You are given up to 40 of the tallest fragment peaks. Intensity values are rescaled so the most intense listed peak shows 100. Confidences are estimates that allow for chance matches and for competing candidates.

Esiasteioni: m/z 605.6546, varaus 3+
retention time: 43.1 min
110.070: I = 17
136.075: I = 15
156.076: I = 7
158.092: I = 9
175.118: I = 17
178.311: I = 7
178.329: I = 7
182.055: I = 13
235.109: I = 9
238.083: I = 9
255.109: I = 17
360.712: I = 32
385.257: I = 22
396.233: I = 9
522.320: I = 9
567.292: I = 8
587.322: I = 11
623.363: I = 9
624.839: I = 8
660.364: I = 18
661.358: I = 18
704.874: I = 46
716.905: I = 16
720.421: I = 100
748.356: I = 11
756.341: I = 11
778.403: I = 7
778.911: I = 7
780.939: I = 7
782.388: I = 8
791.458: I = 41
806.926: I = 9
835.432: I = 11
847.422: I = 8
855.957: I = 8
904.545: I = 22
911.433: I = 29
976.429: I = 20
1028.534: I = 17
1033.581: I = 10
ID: NAS[-18.0106]QIASQELAPTHPIR [highly likely, 85%]
Intensity explained: 64% | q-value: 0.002 | Order not fixed by the main ion series: N1-S3, S7-Q8, P15-I16
Interpreted peaks:
m/z 110.070: H immonium
m/z 158.092: a(2)
m/z 175.118: y(1)
m/z 238.083: b(3)-NH3
m/z 255.109: b(3)
m/z 360.712: y(6)²⁺
m/z 385.257: y(3)
m/z 396.233: y(7)²⁺
m/z 522.320: y(4)
m/z 567.292: b(6)
m/z 623.363: y(5)
m/z 624.839: y(11)²⁺
m/z 660.364: y(12)²⁺
m/z 716.905: y(13)²⁺
m/z 720.421: y(6)
m/z 780.939: y(14)²⁺
m/z 782.388: b(8)
m/z 791.458: y(7)
m/z 806.926: y(15)-NH3²⁺
m/z 904.545: y(8)
m/z 911.433: b(9)
m/z 1033.581: y(9)

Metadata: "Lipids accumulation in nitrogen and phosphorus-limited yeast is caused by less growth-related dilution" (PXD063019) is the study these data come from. The study covers Yarrowia lipolytica and Rhodotorula toruloides. The sample: strain: IFO0880; material: cells; method: label-free data-dependent acquisition, Orbitrap Fusion Lumos. The proteins were cleaved with trypsin. Fragment ions were generated by HCD.